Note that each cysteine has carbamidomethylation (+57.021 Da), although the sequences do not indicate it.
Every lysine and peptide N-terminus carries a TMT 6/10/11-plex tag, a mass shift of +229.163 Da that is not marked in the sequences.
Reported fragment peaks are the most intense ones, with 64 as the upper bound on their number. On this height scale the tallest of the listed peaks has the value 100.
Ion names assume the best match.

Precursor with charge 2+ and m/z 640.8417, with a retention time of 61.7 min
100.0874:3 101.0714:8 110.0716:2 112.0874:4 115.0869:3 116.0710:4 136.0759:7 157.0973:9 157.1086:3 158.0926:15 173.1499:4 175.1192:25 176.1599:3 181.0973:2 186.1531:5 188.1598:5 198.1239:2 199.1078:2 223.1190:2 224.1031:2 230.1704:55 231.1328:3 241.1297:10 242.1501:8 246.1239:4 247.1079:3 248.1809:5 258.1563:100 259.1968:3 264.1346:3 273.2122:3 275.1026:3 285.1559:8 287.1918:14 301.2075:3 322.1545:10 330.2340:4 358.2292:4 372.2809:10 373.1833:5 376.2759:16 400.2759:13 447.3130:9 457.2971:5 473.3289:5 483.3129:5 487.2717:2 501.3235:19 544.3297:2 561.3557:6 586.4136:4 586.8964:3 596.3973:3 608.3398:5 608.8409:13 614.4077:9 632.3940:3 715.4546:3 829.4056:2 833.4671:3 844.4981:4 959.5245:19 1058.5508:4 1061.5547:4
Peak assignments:
112.0874 imm R-NH3
157.1086 y1-H2O
158.0926 y1-NH3
175.1192 y1
230.1704 cleaved tag
258.1563 y2-CH4SO
259.1968 a1
275.1026 y4-NH3 2+
287.1918 b1
322.1545 y2
372.2809 a2
373.1833 y3-CH4SO
400.2759 b2
473.3289 a3
483.3129 b3-H2O
501.3235 b3
586.4136 a4
596.3973 b4-H2O
608.8409 parent-CH4SO 2+
614.4077 b4
715.4546 b5
844.4981 b6
959.5245 b7
ID: GLTITEDM(ox)R
Confidence in the match: 99%
Lower-ranked matches: none close
Modifications: oxidation on M8; Theoretical neutral mass: 1279.6645 Da; Matched intensity: 64%; Precursor neutral mass: 1279.669 Da; Stretches of unproven order: none

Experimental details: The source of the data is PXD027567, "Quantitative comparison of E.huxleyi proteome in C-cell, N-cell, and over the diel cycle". Organism: Emiliania huxleyi. Cells sonicated in SDS buffer, FASP/on-filter tryptic digest, TMT labelling, C18 desalting; nanoLC (EASY-nLC 1000, C18, 4 h gradient) on Q Exactive HF. Proteins were digested with trypsin. Acquisition: HCD on Q Exactive HF.